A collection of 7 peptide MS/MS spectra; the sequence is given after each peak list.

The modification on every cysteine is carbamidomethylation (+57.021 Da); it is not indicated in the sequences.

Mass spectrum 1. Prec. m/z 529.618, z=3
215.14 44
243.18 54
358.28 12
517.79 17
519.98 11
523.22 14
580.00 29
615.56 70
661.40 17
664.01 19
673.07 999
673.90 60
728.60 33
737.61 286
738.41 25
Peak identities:
661.40 → y6
580.00 → y10²⁺
615.56 → y11²⁺
673.07 → y12²⁺
737.61 → y13²⁺
243.18 → b2
358.28 → b3
728.60 → y13-H2O²⁺
Leading candidate: IEDAIRDLENAISK
Conf.: very likely, 90%
Other contenders: -

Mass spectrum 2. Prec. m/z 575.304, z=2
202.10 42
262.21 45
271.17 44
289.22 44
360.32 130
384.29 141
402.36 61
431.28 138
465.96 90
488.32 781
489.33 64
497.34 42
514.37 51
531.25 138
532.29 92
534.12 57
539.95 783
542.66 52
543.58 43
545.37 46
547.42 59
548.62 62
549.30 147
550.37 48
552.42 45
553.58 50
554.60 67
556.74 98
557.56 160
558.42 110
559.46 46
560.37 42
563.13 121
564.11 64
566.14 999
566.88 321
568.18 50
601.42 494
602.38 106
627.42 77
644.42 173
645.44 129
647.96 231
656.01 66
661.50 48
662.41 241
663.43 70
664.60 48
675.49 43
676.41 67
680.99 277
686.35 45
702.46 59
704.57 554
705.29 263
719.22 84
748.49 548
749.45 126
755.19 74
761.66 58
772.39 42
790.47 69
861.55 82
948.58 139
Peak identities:
360.32 → y3
431.28 → y4
488.32 → y5
601.42 → y6
748.49 → y7
861.55 → y8
948.58 → y9
202.10 → b2
289.22 → b3
402.36 → b4
549.30 → b5
662.41 → b6
790.47 → b8
465.96 → y9-H2O²⁺
271.17 → b3-H2O
384.29 → b4-H2O
531.25 → b5-H2O
644.42 → b6-H2O
702.46 → b7-NH3
772.39 → b8-H2O
566.14 → precursor-H2O²⁺
489.33 → y5 M+1
550.37 → b5 M+1
602.38 → y6 M+1
663.43 → b6 M+1
749.45 → y7 M+1
Leading candidate: SNSLFLGANAR
Conf.: near certain, 99%
Other contenders: -

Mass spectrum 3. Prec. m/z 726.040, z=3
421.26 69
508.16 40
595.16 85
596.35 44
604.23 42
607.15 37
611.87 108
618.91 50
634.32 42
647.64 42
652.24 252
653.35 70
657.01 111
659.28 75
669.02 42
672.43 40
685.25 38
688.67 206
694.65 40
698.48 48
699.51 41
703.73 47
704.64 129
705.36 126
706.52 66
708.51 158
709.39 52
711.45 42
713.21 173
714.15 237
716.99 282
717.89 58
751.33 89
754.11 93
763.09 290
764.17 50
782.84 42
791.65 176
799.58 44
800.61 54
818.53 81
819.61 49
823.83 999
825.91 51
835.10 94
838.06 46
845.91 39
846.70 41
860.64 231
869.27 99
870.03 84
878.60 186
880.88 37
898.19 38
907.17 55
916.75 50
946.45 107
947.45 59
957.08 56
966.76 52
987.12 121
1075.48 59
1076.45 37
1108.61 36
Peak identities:
421.26 → y4
508.16 → y5
595.16 → y6
652.24 → y7
751.33 → y8
657.01 → b13²⁺
713.21 → b14²⁺
763.09 → b15²⁺
791.65 → b16²⁺
835.10 → b17²⁺
878.60 → b18²⁺
987.12 → b20²⁺
704.64 → b14-H2O²⁺
754.11 → b15-H2O²⁺
596.35 → y6 M+1
653.35 → y7 M+1
Leading candidate: GVSLDINRGETVALVGSSGCGK
Conf.: very likely, 90%
Other contenders: -

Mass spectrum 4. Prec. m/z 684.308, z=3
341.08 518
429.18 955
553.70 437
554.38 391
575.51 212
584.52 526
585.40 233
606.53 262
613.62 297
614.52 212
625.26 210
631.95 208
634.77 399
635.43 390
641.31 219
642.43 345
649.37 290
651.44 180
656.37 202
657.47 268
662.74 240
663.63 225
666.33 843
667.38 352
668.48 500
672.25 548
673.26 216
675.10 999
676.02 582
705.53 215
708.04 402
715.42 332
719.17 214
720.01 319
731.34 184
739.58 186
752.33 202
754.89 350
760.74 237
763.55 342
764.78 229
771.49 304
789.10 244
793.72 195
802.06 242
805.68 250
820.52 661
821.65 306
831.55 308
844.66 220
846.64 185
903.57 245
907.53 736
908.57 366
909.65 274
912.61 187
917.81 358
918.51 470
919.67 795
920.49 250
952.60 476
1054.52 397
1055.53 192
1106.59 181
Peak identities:
642.43 → y6
771.49 → y7
918.51 → y8
917.81 → y16²⁺
429.18 → b4
705.53 → b12²⁺
903.57 → b16²⁺
631.95 → b11-H2O²⁺
625.26 → y11²⁺ or y6-NH3
Leading candidate: SEPDEEDPFSFEGPEIVK
Conf.: very likely, 90%
Other contenders: -

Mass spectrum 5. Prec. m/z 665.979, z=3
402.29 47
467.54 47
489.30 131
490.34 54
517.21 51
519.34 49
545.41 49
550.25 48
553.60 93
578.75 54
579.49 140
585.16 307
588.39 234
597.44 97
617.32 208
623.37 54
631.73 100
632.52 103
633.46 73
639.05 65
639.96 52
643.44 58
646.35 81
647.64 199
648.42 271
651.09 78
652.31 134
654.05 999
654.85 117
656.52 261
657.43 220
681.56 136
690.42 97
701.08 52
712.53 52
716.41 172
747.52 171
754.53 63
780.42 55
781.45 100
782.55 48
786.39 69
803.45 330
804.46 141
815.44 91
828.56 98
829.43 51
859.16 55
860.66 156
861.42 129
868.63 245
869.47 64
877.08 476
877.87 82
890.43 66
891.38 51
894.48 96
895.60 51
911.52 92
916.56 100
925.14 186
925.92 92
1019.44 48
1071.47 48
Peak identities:
489.30 → y4
617.32 → y5
716.41 → y6
803.45 → y7
890.43 → y8
654.05 → y12²⁺
911.52 → y17²⁺
1019.44 → b10
754.53 → b15²⁺
781.45 → y14-H2O²⁺
681.56 → b14-H2O²⁺
916.56 → b18-H2O²⁺
588.39 → b12-H2O²⁺ or y11-H2O²⁺
597.44 → y11²⁺ or b12²⁺
690.42 → b14²⁺ or b7
490.34 → y4 M+1
804.46 → y7 M+1
Leading candidate: SSGANCIITDSSSVQNVEK
Conf.: near certain, 99%
Other contenders: -

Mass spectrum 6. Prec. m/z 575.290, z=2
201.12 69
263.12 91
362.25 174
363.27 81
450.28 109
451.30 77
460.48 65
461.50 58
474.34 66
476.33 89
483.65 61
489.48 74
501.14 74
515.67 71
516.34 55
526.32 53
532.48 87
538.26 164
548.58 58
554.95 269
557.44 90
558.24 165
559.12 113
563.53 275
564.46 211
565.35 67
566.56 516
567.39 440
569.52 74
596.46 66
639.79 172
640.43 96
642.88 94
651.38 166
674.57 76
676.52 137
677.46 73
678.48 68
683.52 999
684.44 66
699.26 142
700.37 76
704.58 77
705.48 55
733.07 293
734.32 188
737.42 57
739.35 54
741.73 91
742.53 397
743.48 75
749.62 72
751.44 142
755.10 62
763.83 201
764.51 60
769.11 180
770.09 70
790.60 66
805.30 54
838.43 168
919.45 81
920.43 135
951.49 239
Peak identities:
450.28 → y4
563.53 → y5
676.52 → y6
919.45 → y8
460.48 → y8²⁺
474.34 → b4
569.52 → b5-H2O
683.52 → b6-NH3
566.56 → precursor-H2O²⁺
677.46 → y6 M+1
684.44 → b6-NH3 M+1
Leading candidate: VMNEIISGMR
Conf.: near certain, 99%
Other contenders: -

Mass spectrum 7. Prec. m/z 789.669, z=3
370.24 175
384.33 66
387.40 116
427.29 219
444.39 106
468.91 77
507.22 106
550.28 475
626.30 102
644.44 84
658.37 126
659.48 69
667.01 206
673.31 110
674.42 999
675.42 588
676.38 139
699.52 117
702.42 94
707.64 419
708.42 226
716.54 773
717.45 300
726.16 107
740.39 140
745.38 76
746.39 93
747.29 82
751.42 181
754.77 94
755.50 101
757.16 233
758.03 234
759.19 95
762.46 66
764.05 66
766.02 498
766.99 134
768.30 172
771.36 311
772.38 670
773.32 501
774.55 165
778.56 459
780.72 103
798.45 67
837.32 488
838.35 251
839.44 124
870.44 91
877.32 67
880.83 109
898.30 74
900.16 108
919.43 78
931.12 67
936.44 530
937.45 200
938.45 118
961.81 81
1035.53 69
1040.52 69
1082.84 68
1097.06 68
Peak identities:
507.22 → y4
837.32 → y7
936.44 → y8
468.91 → y8²⁺
1035.53 → y9
961.81 → y17²⁺
1082.84 → y19²⁺
667.01 → b12²⁺
716.54 → b13²⁺
766.02 → b14²⁺
931.12 → b17²⁺
1097.06 → b20²⁺
919.43 → y8-NH3
838.35 → y7 M+1
937.45 → y8 M+1
Leading candidate: MANEDDNKGNENVVSNEM(ox)ANR
Conf.: very likely, 90%
Other contenders: -

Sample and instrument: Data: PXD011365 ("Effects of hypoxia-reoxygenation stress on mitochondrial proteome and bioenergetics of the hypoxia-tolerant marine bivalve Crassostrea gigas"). Organism(s): Magallana gigas. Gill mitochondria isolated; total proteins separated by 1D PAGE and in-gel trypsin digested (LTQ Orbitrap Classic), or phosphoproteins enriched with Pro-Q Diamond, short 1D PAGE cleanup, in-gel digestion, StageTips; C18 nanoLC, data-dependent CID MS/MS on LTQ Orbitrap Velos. Digest: trypsin. Expect fragment mass errors of up to 0.5 m/z.